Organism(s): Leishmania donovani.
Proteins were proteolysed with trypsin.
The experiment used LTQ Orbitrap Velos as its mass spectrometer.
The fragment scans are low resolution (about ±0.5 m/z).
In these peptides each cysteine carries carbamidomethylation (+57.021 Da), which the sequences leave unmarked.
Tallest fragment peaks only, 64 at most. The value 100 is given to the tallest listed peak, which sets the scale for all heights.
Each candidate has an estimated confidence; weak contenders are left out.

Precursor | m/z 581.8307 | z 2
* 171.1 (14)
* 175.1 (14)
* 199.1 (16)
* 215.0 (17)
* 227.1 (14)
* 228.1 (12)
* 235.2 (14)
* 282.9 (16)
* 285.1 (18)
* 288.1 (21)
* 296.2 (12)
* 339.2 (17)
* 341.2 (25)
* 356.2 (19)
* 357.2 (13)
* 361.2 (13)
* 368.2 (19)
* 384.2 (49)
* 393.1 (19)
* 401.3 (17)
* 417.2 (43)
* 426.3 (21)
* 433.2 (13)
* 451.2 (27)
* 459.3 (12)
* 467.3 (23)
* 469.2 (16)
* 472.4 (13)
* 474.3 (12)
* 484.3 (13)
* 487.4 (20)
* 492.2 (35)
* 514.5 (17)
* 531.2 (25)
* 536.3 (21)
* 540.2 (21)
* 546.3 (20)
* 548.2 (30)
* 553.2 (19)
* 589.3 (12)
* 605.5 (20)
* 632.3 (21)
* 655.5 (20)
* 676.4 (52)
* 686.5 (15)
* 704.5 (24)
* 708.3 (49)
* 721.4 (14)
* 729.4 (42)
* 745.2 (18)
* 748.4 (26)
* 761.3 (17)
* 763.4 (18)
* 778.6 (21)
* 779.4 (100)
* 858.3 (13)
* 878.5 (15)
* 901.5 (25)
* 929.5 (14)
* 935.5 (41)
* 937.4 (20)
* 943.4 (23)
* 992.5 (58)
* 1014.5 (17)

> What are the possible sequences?
VAGGVFTLDGVK
How sure: 99%

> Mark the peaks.
779.4: y7+, 878.5: y8+, 935.5: y9+, 992.5: y10+, 171.1: b2+, 285.1: b4+, 384.2: b5+, 761.3: y7-H2O+, 356.2: a5+, 531.2: y5+ or b6+, 632.3: y6+ or b7+